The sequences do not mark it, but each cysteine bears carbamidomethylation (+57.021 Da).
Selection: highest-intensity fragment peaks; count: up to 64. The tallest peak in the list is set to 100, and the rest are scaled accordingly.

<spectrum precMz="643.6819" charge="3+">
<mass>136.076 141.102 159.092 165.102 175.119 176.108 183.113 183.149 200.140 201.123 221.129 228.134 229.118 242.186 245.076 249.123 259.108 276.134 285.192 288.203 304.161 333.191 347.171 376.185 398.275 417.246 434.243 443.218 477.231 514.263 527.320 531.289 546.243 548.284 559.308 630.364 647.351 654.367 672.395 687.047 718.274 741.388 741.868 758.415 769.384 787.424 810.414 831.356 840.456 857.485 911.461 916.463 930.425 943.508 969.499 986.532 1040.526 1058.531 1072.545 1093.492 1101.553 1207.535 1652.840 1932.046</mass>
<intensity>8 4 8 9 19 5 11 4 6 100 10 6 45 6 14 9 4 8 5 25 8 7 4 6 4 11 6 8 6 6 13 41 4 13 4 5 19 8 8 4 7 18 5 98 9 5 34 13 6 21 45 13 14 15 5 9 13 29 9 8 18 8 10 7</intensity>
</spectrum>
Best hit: (carb)-LKLESTLDEVNLNLER
Reliability: very likely
Mods: carbamylation on the N-terminus; Elemental formula: C82H141N23O30; Theoretical neutral mass: 1928.0215 Da; Precursor mass error: +1.2 ppm; Bonds covered: 11 of 15; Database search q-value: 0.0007; Protein's organism: Nematostella vectensis; Precursor neutral mass: 1928.024 Da
Peaks accounted for: 175.119 y1 | 304.161 y2 | 417.246 y3 | 531.289 y4 | 758.415 y6 | 857.485 y7 | 986.532 y8 | 1101.553 y9 | 285.192 b2 | 398.275 b3 | 527.320 b4 | 943.508 b8 | 1072.545 b9 | 514.263 y4-NH3 | 741.388 y6-NH3 | 840.456 y7-NH3 | 969.499 y8-NH3

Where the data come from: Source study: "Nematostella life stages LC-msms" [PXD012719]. The sample was sourced from Nematostella vectensis. Digest: trypsin. Instrument used: Q Exactive. Multiply charged fragments may be listed at their singly charged m/z, since the data were charge-deconvoluted.